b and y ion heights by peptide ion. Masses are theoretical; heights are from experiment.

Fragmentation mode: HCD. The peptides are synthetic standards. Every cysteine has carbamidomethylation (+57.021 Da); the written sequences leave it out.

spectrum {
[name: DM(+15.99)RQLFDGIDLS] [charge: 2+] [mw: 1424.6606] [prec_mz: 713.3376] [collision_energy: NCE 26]
| Product m/z | Abundance % | label |
| :--- | :--- | :--- |
| 106.050 | 3 | y1 |
| 219.134 | 25 | y2 |
| 263.070 | 3 | b2 |
| 334.161 | 10 | y3 |
| 419.171 | 4 | b3 |
| 461.708 | 7 | b7 2+ |
| 490.219 | 18 | b8 2+ |
| 504.266 | 3 | y5 |
| 546.761 | 20 | b9 2+ |
| 547.229 | 9 | b4 |
| 604.274 | 100 | b10 2+ |
| 619.293 | 4 | y6 |
| 660.313 | 24 | b5 |
| 660.816 | 18 | b11 2+ |
| 766.362 | 6 | y7 |
| 807.382 | 33 | b6 |
| 922.409 | 26 | b7 |
| 979.430 | 20 | b8 |
| 1092.514 | 39 | b9 |
| 1207.541 | 68 | b10 |
}

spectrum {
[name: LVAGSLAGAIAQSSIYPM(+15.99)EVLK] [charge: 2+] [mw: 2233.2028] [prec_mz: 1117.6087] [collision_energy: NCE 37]
| Product m/z | Abundance % | label |
| :--- | :--- | :--- |
| 147.113 | 11 | y1 |
| 213.160 | 30 | b2 |
| 260.197 | 11 | y2 |
| 284.197 | 10 | b3 |
| 341.218 | 8 | b4 |
| 359.265 | 12 | y3 |
| 428.250 | 11 | b5 |
| 488.308 | 17 | y4 |
| 541.334 | 7 | b6 |
| 612.372 | 6 | b7 |
| 635.343 | 5 | y5 |
| 669.393 | 43 | b8 |
| 732.396 | 100 | y6 |
| 740.430 | 11 | b9 |
| 853.514 | 3 | b10 |
| 895.459 | 26 | y7 |
| 1008.543 | 3 | y8 |
| 1095.575 | 6 | y9 |
| 1182.608 | 9 | y10 |
| 1310.666 | 3 | y11 |
| 1381.703 | 10 | y12 |
| 1622.846 | 3 | y15 |
}

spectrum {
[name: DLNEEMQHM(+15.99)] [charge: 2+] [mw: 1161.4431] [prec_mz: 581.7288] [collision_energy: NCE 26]
| Product m/z | Abundance % | label |
| :--- | :--- | :--- |
| 166.053 | 17 | y1 |
| 229.118 | 86 | b2 |
| 281.609 | 1 | y4 2+ |
| 303.112 | 59 | y2 |
| 343.161 | 38 | b3 |
| 410.652 | 2 | y6 2+ |
| 431.171 | 28 | y3 |
| 467.673 | 67 | y7 2+ |
| 472.204 | 24 | b4 |
| 499.206 | 1 | b8 2+ |
| 524.215 | 9 | y8 2+ |
| 562.211 | 76 | y4 |
| 601.246 | 13 | b5 |
| 691.254 | 78 | y5 |
| 732.287 | 4 | b6 |
| 820.296 | 57 | y6 |
| 860.345 | 1 | b7 |
| 934.339 | 100 | y7 |
| 997.404 | 2 | b8 |
}

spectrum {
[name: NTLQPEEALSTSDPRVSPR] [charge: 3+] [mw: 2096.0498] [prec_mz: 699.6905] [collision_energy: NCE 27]
| Product m/z | Abundance % | label |
| :--- | :--- | :--- |
| 216.098 | 15 | b2 |
| 329.182 | 8 | b3 |
| 356.217 | 9 | y6 2+ |
| 457.241 | 6 | b4 |
| 457.246 | 6 | y8 2+ |
| 507.770 | 1 | y9 2+ |
| 551.286 | 2 | y10 2+ |
| 607.828 | 2 | y11 2+ |
| 643.347 | 3 | y12 2+ |
| 707.868 | 2 | y13 2+ |
| 711.426 | 15 | y6 |
| 772.389 | 3 | y14 2+ |
| 820.916 | 100 | y15 2+ |
| 884.945 | 18 | y16 2+ |
| 941.487 | 9 | y17 2+ |
}

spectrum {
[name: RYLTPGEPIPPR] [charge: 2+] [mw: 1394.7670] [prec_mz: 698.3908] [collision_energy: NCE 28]
| Product m/z | Abundance % | label |
| :--- | :--- | :--- |
| 175.119 | 39 | y1 |
| 369.224 | 41 | y3 |
| 534.303 | 13 | b4 |
| 579.361 | 100 | y5 |
| 817.420 | 90 | b7 |
| 862.478 | 31 | y8 |
| 963.526 | 11 | y9 |
| 1027.557 | 71 | b9 |
| 1076.610 | 10 | y10 |
| 1239.673 | 37 | y11 |
}

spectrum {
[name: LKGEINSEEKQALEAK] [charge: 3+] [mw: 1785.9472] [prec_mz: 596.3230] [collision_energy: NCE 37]
| Product m/z | Abundance % | label |
| :--- | :--- | :--- |
| 147.113 | 49 | y1 |
| 218.150 | 100 | y2 |
| 242.186 | 19 | b2 |
| 299.208 | 3 | b3 |
| 328.192 | 3 | b6 2+ |
| 330.190 | 4 | y6 2+ |
| 347.193 | 26 | y3 |
| 394.237 | 6 | y7 2+ |
| 428.250 | 12 | b4 |
| 458.759 | 4 | y8 2+ |
| 460.277 | 22 | y4 |
| 523.280 | 2 | y9 2+ |
| 531.314 | 37 | y5 |
| 541.334 | 4 | b5 |
| 564.798 | 1 | b10 2+ |
| 566.796 | 11 | y10 2+ |
| 623.817 | 25 | y11 2+ |
| 628.828 | 2 | b11 2+ |
| 659.372 | 30 | y6 |
| 664.346 | 5 | b12 2+ |
| 680.359 | 19 | y12 2+ |
| 742.409 | 3 | b7 |
| 744.881 | 4 | y13 2+ |
| 773.391 | 42 | y14 2+ |
| 785.410 | 1 | b14 2+ |
| 787.467 | 18 | y7 |
| 837.439 | 12 | y15 2+ |
| 871.452 | 3 | b8 |
| 916.510 | 18 | y8 |
| 1000.495 | 4 | b9 |
| 1045.552 | 12 | y9 |
| 1128.589 | 2 | b10 |
| 1132.584 | 18 | y10 |
| 1246.627 | 17 | y11 |
| 1256.648 | 1 | b11 |
| 1327.685 | 1 | b12 |
| 1359.711 | 3 | y12 |
| 1545.776 | 1 | y14 |
}

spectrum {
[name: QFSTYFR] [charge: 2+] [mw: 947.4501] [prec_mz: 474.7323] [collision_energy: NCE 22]
| Product m/z | Abundance % | label |
| :--- | :--- | :--- |
| 175.119 | 16 | y1 |
| 276.134 | 18 | b2 |
| 293.653 | 5 | y4 2+ |
| 322.187 | 53 | y2 |
| 337.169 | 25 | y5 2+ |
| 363.166 | 2 | b3 |
| 410.703 | 2 | y6 2+ |
| 485.251 | 81 | y3 |
| 586.298 | 39 | y4 |
| 673.330 | 100 | y5 |
| 820.399 | 10 | y6 |
}

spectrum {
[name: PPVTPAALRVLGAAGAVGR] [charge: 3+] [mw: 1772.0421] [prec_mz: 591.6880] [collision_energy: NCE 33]
| Product m/z | Abundance % | label |
| :--- | :--- | :--- |
| 175.119 | 7 | y1 |
| 195.113 | 6 | b2 |
| 232.140 | 1 | y2 |
| 294.181 | 9 | b3 |
| 395.229 | 11 | b4 |
| 402.246 | 1 | y4 |
| 452.274 | 3 | b9 2+ |
| 459.267 | 3 | y5 |
| 501.808 | 1 | b10 2+ |
| 530.305 | 3 | y6 |
| 558.350 | 2 | b11 2+ |
| 570.354 | 2 | y12 2+ |
| 601.342 | 1 | y7 |
| 605.873 | 4 | y13 2+ |
| 634.356 | 3 | b7 |
| 641.391 | 7 | y14 2+ |
| 657.898 | 1 | b14 2+ |
| 658.363 | 6 | y8 |
| 686.409 | 1 | b15 2+ |
| 689.917 | 100 | y15 2+ |
| 721.928 | 2 | b16 2+ |
| 740.441 | 69 | y16 2+ |
| 771.447 | 4 | y9 |
| 771.462 | 4 | b17 2+ |
| 789.976 | 38 | y17 2+ |
| 838.502 | 76 | y18 2+ |
| 870.516 | 2 | y10 |
}

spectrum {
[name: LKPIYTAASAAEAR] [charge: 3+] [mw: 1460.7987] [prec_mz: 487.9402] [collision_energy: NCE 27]
| Product m/z | Abundance % | label |
| :--- | :--- | :--- |
| 175.119 | 7 | y1 |
| 223.622 | 4 | y4 2+ |
| 242.186 | 35 | b2 |
| 246.156 | 29 | y2 |
| 259.140 | 7 | y5 2+ |
| 302.656 | 17 | y6 2+ |
| 308.197 | 1 | b5 2+ |
| 338.175 | 6 | y7 2+ |
| 339.239 | 2 | b3 |
| 358.721 | 4 | b6 2+ |
| 373.693 | 1 | y8 2+ |
| 375.199 | 35 | y3 |
| 394.239 | 8 | b7 2+ |
| 424.217 | 1 | y9 2+ |
| 429.758 | 6 | b8 2+ |
| 446.236 | 100 | y4 |
| 452.323 | 2 | b4 |
| 473.274 | 3 | b9 2+ |
| 505.749 | 1 | y10 2+ |
| 508.792 | 1 | b10 2+ |
| 517.273 | 65 | y5 |
| 562.291 | 1 | y11 2+ |
| 604.305 | 99 | y6 |
| 610.817 | 14 | y12 2+ |
| 615.386 | 21 | b5 |
| 674.865 | 2 | y13 2+ |
| 675.342 | 44 | y7 |
| 716.434 | 7 | b6 |
| 746.379 | 15 | y8 |
| 787.471 | 15 | b7 |
| 847.427 | 6 | y9 |
| 858.508 | 9 | b8 |
| 945.540 | 3 | b9 |
| 1010.490 | 7 | y10 |
| 1016.578 | 4 | b10 |
| 1123.574 | 1 | y11 |
}